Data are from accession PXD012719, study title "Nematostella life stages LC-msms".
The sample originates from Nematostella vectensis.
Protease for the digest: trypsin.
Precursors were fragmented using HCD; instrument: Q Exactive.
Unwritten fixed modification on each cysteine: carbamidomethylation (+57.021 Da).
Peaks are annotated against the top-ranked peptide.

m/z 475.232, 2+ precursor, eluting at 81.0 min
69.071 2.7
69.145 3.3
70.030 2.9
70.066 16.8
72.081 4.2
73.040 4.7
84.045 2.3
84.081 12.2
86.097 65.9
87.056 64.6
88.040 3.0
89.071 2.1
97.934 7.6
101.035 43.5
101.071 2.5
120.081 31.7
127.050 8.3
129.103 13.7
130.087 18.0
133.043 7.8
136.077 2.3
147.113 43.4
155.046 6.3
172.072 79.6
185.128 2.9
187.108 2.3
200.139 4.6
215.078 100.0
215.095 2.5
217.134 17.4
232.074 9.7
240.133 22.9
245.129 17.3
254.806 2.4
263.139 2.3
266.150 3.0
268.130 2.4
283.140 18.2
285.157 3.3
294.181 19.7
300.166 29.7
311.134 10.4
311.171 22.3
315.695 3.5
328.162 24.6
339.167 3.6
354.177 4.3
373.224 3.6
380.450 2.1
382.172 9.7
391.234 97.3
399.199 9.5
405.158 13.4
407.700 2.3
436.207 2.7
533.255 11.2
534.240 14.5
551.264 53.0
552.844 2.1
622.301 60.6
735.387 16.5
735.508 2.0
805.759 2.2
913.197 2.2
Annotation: y1 = 147.113 | y2 = 294.181 | y3 = 391.234 | y4 = 551.264 | y5 = 622.301 | y6 = 735.387 | b1 = 101.035 | b2 = 215.078 | b3 = 328.162 | b4 = 399.199 | y1-H2O = 129.103 | y1-NH3 = 130.087 | y3-H2O = 373.224 | y4-H2O = 533.255 | y4-NH3 = 534.240 | b3-NH3 = 311.134 | b4-NH3 = 382.172 | a1 = 73.040 | a3 = 300.166 | int(LA) = 185.128 | int(PF-CO) = 217.134 | int(AC) = 232.074 | int(PF) = 245.129 | int(CPF) = 405.158 | imm P = 70.066 | imm K-NH3 = 84.081 | imm L/I = 86.097 | imm N = 87.056 | imm F = 120.081 | imm C(cam) = 133.043
Best hit: [Carbamyl]-GNLACPFK
Confidence in the match: 85%
Theoretical neutral mass: 948.4487 Da; Explained intensity: 78%; Bonds covered: 7 of 7; Protein match: Uncharacterized protein (NEMVEDRAFT_v1g248489, A7T1D0); Protein positions: 46-53; Neutral mass: 948.449 Da